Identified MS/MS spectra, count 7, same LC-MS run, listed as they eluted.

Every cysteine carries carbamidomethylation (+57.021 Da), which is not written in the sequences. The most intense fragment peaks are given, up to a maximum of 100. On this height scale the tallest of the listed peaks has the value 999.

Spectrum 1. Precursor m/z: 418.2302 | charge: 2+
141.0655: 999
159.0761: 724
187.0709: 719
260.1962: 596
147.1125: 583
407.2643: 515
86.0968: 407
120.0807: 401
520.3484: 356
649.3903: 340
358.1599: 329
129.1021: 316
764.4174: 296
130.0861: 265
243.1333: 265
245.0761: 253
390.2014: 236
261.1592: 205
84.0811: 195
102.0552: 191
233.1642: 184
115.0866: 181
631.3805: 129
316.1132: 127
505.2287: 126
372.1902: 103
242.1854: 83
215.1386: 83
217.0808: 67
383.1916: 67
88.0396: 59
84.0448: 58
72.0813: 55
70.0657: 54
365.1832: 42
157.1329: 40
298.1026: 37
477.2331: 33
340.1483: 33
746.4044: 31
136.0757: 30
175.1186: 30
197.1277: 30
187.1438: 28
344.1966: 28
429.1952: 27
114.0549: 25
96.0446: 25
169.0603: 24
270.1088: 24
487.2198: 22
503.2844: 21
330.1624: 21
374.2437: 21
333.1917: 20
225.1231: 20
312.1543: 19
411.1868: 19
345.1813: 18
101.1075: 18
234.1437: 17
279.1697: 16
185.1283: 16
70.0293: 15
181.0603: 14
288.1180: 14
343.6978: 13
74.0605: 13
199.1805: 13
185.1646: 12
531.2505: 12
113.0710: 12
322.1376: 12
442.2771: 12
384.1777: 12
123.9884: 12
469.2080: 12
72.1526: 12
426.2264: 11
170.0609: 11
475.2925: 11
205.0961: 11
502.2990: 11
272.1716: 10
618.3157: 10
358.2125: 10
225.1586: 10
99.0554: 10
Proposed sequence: ADELFLK
Conf.: 99%
Precursor error: -3.4 ppm; Intensity explained: 80%; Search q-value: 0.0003
Peak identities: E-H2O immonium 84.0448; K-NH3 immonium 84.0811; L/I immonium 86.0968; D immonium 88.0396; K immonium 101.1075; E immonium 102.0552; F immonium 120.0807; y1-H2O 129.1021; y1-NH3 130.0861; y1 147.1125; a2 159.0761; b2-H2O 169.0603; b2 187.0709; EL-CO internal 215.1386; DE-CO internal 217.0808; EL-H2O internal 225.1231; LF-CO internal 233.1642; y2-H2O 242.1854; EL internal 243.1333; DE internal 245.0761; y2 260.1962; LF internal 261.1592; a3 288.1180; b3-H2O 298.1026; b3 316.1132; DEL-H2O internal 340.1483; DEL internal 358.1599; ELF-H2O internal 372.1902; LFL internal 374.2437; ELF internal 390.2014; y3 407.2643; b4-H2O 411.1868; b4 429.1952; ELFL internal 503.2844; DELF internal 505.2287; y4 520.3484; y5-H2O 631.3805; y5 649.3903; y6-H2O 746.4044; y6 764.4174

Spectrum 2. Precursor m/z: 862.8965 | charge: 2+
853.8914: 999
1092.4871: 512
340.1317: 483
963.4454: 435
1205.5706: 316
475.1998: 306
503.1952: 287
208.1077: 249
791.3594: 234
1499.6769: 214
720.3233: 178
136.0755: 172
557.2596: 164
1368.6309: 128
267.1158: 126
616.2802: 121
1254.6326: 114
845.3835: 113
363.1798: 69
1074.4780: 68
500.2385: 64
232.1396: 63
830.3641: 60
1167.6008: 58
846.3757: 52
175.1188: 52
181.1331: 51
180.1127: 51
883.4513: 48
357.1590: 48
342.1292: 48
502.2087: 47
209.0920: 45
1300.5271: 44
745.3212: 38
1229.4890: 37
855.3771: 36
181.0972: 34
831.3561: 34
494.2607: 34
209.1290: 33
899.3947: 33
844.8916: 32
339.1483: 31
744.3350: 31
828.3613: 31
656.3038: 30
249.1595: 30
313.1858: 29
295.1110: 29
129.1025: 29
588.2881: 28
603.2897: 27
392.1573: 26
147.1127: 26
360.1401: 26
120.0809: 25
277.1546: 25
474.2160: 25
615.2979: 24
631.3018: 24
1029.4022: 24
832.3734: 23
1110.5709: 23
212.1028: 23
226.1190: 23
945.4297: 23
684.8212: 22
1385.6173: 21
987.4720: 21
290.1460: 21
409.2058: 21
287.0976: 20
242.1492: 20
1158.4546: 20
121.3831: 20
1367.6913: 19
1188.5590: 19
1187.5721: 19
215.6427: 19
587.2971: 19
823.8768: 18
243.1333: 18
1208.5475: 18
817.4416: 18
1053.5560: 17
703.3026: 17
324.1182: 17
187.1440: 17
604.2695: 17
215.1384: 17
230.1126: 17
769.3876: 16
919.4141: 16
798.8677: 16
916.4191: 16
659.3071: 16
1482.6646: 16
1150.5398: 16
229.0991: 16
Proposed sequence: QPMYLETAAYGHMGR
Conf.: 99%
Precursor error: -1.5 ppm; Intensity explained: 75%; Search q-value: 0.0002
Peak identities: Y immonium 136.0755; y1 175.1188; b2-H2O 208.1077; b2-NH3 209.0920; LE-CO internal 215.1384; b2 226.1190; PM internal 229.0991; y2 232.1396; LE internal 243.1333; YL-CO internal 249.1595; MY-CO internal 267.1158; YL internal 277.1546; MY internal 295.1110; b3-H2O 339.1483; b3-NH3 340.1317; b3 357.1590; y3 363.1798; y4 500.2385; b4-H2O 502.2087; b4-NH3 503.1952; y5 557.2596; y11++ 603.2897; b5-H2O 615.2979; b5-NH3 616.2802; y12++ 684.8212; y6-NH3 703.3026; y6 720.3233; b6-H2O 744.3350; b6-NH3 745.3212; y7 791.3594; y14++ 798.8677; b7-H2O 845.3835; b7-NH3 846.3757; prec-H2O++ 853.8914; b8-H2O 916.4191; y9-H2O 945.4297; y9 963.4454; y10-H2O 1074.4780; y10 1092.4871; y11 1205.5706; y12 1368.6309; y13 1499.6769

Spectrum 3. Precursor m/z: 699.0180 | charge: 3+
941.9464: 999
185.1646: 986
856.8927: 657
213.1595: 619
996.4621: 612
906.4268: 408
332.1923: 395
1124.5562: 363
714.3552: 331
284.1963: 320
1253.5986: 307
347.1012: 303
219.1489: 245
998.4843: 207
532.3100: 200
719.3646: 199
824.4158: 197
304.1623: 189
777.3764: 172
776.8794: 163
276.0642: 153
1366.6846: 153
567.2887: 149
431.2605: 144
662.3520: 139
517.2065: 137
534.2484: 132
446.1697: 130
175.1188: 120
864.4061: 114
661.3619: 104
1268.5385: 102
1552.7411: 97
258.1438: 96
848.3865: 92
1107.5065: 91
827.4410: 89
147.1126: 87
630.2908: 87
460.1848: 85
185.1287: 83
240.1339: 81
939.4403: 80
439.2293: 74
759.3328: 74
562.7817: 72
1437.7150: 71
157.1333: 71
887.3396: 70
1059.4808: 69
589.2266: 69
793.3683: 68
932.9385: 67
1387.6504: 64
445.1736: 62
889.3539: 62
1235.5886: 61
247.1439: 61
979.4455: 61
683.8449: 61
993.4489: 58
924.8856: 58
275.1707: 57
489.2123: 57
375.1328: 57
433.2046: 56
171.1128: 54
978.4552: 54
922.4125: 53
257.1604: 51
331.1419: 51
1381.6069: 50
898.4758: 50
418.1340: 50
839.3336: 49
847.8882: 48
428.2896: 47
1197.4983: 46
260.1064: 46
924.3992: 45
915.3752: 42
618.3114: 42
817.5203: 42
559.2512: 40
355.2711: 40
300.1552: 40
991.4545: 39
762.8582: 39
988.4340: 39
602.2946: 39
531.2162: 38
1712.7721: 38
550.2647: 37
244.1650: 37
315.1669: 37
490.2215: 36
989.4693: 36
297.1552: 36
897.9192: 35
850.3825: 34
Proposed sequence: VLAVCDALEKGDYETVGQK
Conf.: 99%
Precursor error: +0.9 ppm; Intensity explained: 70%; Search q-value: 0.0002
Peak identities: y1 147.1126; LA-CO internal 157.1333; AV internal 171.1128; LA internal 185.1287; a2 185.1646; b2 213.1595; y2-H2O 257.1604; y2-NH3 258.1438; VC internal 260.1064; y2 275.1707; CD internal 276.0642; b3 284.1963; DAL internal 300.1552; y3-NH3 315.1669; AVC internal 331.1419; y3 332.1923; CDA internal 347.1012; VCD internal 375.1328; y4 431.2605; AVCD internal 446.1697; CDAL internal 460.1848; y9-NH3++ 490.2215; y5 532.3100; y10++ 562.7817; y12++ 683.8449; y13++ 719.3646; y14++ 776.8794; y14++ 13C 777.3764; y7 824.4158; y15-H2O++ 847.8882; y15-NH3++ 848.3865; y15++ 856.8927; y16-NH3++ 897.9192; y16++ 906.4268; y8-NH3 922.4125; y17-H2O++ 932.9385; y8 939.4403; y17++ 941.9464; y9-H2O 978.4552; y9 996.4621; y18++ 998.4843; y10 1124.5562; y11-H2O 1235.5886; y11 1253.5986; y12 1366.6846; y13 1437.7150; y14 1552.7411; y15 1712.7721

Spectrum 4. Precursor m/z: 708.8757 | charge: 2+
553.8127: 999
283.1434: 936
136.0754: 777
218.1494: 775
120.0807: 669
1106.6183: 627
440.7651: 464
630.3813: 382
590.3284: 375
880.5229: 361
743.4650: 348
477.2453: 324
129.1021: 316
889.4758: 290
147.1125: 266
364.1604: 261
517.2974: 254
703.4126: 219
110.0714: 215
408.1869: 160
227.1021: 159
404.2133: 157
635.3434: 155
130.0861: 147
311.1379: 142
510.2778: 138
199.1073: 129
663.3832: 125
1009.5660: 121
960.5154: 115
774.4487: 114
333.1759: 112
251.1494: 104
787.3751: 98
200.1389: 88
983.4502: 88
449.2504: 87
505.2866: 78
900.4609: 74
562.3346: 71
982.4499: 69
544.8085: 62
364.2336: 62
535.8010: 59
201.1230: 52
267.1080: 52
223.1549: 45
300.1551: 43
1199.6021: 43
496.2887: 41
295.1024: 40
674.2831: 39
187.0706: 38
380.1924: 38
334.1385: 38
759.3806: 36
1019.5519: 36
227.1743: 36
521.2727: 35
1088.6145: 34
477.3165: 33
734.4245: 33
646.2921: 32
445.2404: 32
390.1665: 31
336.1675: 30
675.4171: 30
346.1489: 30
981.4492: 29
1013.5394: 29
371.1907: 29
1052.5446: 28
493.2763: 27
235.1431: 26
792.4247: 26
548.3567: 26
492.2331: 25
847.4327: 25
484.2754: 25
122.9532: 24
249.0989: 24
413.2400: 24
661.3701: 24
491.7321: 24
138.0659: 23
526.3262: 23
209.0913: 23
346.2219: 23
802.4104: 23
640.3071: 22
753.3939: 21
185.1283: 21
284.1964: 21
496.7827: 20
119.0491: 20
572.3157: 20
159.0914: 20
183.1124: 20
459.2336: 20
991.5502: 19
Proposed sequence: FYPEHLIIADAK
Conf.: 99%
Precursor error: -5.7 ppm; Intensity explained: 84%; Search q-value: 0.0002
Peak identities: H immonium 110.0714; F immonium 120.0807; y1-H2O 129.1021; y1-NH3 130.0861; Y immonium 136.0754; y1 147.1125; IA internal 185.1283; AD internal 187.0706; PE-CO internal 199.1073; y2-H2O 200.1389; y2-NH3 201.1230; PE-H2O internal 209.0913; y2 218.1494; HL-CO internal 223.1549; PE internal 227.1021; LI internal 227.1743; EH-H2O internal 249.0989; HL internal 251.1494; EH internal 267.1080; a2 283.1434; IAD internal 300.1551; b2 311.1379; y3 333.1759; PEH-H2O internal 346.1489; PEH internal 364.1604; HLI internal 364.2336; IADA internal 371.1907; a3 380.1924; YPE internal 390.1665; y4 404.2133; b3 408.1869; IIAD internal 413.2400; y8++ 440.7651; PEHL internal 477.2453; HLII internal 477.3165; EHLI internal 493.2763; y9++ 505.2866; y5 517.2974; y10-H2O++ 544.8085; y10++ 553.8127; PEHLI internal 590.3284; y6 630.3813; y11++ 635.3434; PEHLII internal 703.4126; y7 743.4650; a6 759.3806; b6 787.3751; y8 880.5229; b7 900.4609; y9-H2O 991.5502; y9 1009.5660; b8 1013.5394; y10-H2O 1088.6145; y10 1106.6183; b10 1199.6021

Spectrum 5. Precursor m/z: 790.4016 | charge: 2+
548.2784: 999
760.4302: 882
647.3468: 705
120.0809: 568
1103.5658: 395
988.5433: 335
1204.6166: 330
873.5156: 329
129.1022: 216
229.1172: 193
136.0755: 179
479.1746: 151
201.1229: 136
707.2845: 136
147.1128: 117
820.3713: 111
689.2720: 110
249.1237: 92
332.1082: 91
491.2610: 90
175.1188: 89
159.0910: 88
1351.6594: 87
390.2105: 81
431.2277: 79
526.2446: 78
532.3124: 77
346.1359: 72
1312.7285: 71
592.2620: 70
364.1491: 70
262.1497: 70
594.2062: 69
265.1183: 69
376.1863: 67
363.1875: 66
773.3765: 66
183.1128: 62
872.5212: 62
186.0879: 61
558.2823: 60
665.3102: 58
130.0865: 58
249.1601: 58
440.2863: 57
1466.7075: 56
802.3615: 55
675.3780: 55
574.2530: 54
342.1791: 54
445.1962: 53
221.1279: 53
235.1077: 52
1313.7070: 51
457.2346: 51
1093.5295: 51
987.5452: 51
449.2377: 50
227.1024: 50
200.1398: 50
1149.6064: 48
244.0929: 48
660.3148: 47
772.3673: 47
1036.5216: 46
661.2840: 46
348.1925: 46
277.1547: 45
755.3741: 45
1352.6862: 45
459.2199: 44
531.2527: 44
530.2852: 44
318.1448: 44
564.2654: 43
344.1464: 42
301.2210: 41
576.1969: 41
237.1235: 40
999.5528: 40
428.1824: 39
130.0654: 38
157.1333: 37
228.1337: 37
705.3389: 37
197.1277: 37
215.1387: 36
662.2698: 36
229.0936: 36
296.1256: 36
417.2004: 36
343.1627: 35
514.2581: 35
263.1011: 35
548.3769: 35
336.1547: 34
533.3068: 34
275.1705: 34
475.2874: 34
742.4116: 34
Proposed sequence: LDFTDDILVGTQSR
Conf.: 99%
Precursor error: -0.2 ppm; Intensity explained: 65%; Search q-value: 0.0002
Peak identities: F immonium 120.0809; y1 175.1188; a2 201.1229; FT-CO internal 221.1279; b2 229.1172; DF-CO internal 235.1077; FT internal 249.1237; y2 262.1497; DF internal 263.1011; TDD internal 332.1082; DDI internal 344.1464; a3 348.1925; DFT internal 364.1491; b3 376.1863; y3 390.2105; b4-H2O 459.2199; DFTD internal 479.1746; y4 491.2610; y5-NH3 531.2527; y5 548.2784; a5 564.2654; b5-H2O 574.2530; b5 592.2620; y6 647.3468; b6-H2O 689.2720; b6 707.2845; y7-H2O 742.4116; y7 760.4302; b7-H2O 802.3615; b7 820.3713; y8 873.5156; y9 988.5433; y10 1103.5658; y11 1204.6166; y13 1466.7075

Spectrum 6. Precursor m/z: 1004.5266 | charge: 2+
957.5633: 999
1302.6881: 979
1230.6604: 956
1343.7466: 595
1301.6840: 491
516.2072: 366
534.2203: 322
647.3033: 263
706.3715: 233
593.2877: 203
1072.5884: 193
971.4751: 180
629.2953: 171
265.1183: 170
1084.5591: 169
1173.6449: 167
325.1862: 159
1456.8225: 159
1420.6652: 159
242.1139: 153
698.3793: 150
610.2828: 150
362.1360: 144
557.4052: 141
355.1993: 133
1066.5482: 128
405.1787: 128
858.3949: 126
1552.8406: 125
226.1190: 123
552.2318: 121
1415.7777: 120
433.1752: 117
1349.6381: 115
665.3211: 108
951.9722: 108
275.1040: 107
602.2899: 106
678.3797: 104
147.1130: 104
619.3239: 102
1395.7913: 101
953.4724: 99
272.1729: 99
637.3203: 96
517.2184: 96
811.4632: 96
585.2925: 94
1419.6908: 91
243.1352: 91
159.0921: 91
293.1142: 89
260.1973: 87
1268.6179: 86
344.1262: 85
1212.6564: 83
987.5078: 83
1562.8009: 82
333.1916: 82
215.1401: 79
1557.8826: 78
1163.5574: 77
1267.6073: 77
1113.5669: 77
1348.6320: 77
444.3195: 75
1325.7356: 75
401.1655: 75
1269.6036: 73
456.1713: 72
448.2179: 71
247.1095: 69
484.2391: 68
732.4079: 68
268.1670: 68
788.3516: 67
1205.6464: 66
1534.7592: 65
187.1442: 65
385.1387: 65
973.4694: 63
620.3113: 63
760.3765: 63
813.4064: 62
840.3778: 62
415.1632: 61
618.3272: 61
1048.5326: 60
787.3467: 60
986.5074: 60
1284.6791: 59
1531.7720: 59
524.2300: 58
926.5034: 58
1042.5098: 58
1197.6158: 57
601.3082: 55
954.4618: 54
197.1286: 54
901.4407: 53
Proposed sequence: EYSATIIGTDPSTDLALIK
Conf.: 99%
Precursor error: -1.3 ppm; Intensity explained: 39%; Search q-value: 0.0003
Peak identities: y1 147.1130; y2 260.1973; a2 265.1183; b2-H2O 275.1040; b2 293.1142; b3-H2O 362.1360; TDPS internal 401.1655; b4-H2O 433.1752; y4 444.3195; b5-H2O 534.2203; b5 552.2318; y5 557.4052; PSTDLA internal 585.2925; a6 637.3203; b6-H2O 647.3033; b6 665.3211; y9 957.5633; y10 1072.5884; y11 1173.6449; y12-H2O 1212.6564; y12 1230.6604; y13-H2O 1325.7356; y13 1343.7466; y14 1456.8225; y15 1557.8826

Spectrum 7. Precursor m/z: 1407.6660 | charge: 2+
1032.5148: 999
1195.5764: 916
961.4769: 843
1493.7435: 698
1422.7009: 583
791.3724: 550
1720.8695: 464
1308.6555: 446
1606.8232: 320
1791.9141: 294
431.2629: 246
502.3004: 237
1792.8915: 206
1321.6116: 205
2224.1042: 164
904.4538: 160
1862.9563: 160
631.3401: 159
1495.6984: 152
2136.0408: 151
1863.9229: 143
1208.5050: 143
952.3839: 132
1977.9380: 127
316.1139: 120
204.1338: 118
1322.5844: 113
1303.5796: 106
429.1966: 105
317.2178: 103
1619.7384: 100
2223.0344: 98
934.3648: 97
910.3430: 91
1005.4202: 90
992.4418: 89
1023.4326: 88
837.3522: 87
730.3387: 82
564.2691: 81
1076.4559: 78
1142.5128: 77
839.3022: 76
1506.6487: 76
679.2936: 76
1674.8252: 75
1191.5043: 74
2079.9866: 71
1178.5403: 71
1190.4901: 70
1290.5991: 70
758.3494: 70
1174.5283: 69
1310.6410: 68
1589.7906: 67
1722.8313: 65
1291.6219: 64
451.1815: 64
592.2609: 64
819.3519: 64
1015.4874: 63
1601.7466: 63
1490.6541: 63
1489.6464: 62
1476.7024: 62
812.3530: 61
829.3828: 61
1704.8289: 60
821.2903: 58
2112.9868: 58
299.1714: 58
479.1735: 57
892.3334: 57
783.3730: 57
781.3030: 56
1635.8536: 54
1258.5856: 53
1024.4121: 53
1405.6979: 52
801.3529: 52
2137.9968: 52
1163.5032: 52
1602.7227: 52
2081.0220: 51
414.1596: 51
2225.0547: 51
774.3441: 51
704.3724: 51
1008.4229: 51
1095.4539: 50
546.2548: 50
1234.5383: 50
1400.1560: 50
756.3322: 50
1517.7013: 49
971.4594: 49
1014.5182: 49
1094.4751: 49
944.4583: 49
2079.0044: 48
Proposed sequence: IAEDYSGTDAANLANLYAGLCEANLGK
Conf.: 99%
Precursor error: -0.1 ppm; Intensity explained: 73%; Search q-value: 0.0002
Peak identities: y2 204.1338; ANL internal 299.1714; AED internal 316.1139; y3 317.2178; b4 429.1966; y4 431.2629; AEDY internal 479.1735; y5 502.3004; a5 564.2691; b5 592.2609; y6 631.3401; b6 679.2936; y7-NH3 774.3441; y7 791.3724; b8-H2O 819.3519; b8 837.3522; y8 904.4538; b9-H2O 934.3648; y9-NH3 944.4583; b9 952.3839; y9 961.4769; b10-H2O 1005.4202; y10-NH3 1015.4874; b10 1023.4326; y10 1032.5148; b11-H2O 1076.4559; b11 1094.4751; y11-NH3 1178.5403; b12-H2O 1190.4901; y11 1195.5764; b12 1208.5050; y12-NH3 1291.6219; b13-H2O 1303.5796; y12 1308.6555; y13 1422.7009; y14-NH3 1476.7024; b15-NH3 1489.6464; b15-NH3 13C 1490.6541; y14 1493.7435; b15 1506.6487; y15-NH3 1589.7906; b16-H2O 1601.7466; b16-NH3 1602.7227; y15 1606.8232; b16 1619.7384; y16 1720.8695; y17 1791.9141; y18 1862.9563; y20 2079.0044; y21 2136.0408

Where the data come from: Organism(s): Segatella baroniae B14. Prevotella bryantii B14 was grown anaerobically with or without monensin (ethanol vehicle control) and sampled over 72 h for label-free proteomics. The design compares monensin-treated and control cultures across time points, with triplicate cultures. Sample conditions: strain: B14; material: cells; medium: M2-B. The digestion used trypsin. Note that the data were acquired on Q Exactive HF with HCD fragmentation.